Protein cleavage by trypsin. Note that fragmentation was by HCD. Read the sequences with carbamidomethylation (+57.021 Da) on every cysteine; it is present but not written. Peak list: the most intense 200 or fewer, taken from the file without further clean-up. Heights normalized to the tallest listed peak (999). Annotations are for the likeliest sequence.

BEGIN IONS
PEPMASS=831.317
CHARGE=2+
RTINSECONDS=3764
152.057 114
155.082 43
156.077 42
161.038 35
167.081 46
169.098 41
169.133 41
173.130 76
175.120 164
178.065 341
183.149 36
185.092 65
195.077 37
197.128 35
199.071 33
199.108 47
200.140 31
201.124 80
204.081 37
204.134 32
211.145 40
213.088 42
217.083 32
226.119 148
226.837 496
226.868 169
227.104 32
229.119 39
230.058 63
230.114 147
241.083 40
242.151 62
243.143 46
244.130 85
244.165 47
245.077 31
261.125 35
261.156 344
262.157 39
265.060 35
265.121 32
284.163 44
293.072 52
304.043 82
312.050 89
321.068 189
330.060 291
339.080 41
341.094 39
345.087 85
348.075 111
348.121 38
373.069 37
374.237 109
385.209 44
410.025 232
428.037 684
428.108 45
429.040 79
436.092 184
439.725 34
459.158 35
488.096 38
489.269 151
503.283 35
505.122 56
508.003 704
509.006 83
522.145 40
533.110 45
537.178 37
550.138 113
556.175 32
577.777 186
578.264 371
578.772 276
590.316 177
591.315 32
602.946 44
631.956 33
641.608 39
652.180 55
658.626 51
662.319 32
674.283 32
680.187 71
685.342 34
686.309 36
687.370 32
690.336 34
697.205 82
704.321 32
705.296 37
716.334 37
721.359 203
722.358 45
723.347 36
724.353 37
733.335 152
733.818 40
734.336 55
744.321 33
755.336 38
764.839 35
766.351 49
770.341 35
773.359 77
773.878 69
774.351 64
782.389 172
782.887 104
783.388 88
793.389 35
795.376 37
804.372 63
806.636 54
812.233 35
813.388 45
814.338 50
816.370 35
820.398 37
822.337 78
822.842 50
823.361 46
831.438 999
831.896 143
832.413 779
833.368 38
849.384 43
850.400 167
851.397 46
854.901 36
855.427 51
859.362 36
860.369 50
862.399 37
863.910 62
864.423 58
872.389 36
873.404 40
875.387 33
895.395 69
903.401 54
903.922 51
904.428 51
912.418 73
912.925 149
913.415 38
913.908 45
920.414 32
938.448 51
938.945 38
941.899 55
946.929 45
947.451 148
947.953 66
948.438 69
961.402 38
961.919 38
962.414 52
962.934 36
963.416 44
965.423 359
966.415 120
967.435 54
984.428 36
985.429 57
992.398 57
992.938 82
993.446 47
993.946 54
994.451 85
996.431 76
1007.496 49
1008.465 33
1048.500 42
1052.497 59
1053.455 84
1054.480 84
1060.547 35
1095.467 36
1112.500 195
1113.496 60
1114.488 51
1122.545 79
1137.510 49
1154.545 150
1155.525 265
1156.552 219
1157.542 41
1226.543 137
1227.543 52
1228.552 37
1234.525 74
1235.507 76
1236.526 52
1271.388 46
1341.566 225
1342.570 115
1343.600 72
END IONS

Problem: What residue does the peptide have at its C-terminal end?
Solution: Lysine, i.e. K.

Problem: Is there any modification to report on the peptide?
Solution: The answer is no.

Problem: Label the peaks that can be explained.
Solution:
* 965.423 = y(8)
* 261.156 = y(2)
* 1341.566 = y(11)
* 721.359 = y(6)
* 1112.500 = y(9)
* 321.068 = b(2)
* 436.092 = b(3)
* 590.316 = y(5)
* 850.400 = y(7)
* 489.269 = y(4)
* 1226.543 = y(10)
* 1342.570 = y(11) isotope
* 550.138 = b(4)
* 374.237 = y(3)
* 244.130 = y(2)-NH3
* 697.205 = b(5)
* 680.187 = b(5)-NH3
* 1113.496 = y(9) isotope
* 293.072 = a(2)
* 1227.543 = y(10) isotope
* 851.397 = y(7) isotope
* 1271.388 = b(10)-NH3
* 722.358 = y(6) isotope
* 533.110 = b(4)-NH3
* 522.145 = a(4)
* 262.157 = y(2) isotope
* 348.121 = internal MTD
* 833.368 = y(7)-NH3
* 537.178 = internal CDNF
* 1228.552 = y(10) 2nd isotope
* 1095.467 = y(9)-NH3
* 812.233 = b(6)
* 591.315 = y(5) isotope
* 704.321 = y(6)-NH3

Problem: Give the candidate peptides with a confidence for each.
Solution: CCDNFDEMTDINK (99%)

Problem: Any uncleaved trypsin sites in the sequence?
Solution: It has none.

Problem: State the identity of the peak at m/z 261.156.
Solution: m/z 261.156: y(2), the last 2 residues (NK), charge 1+.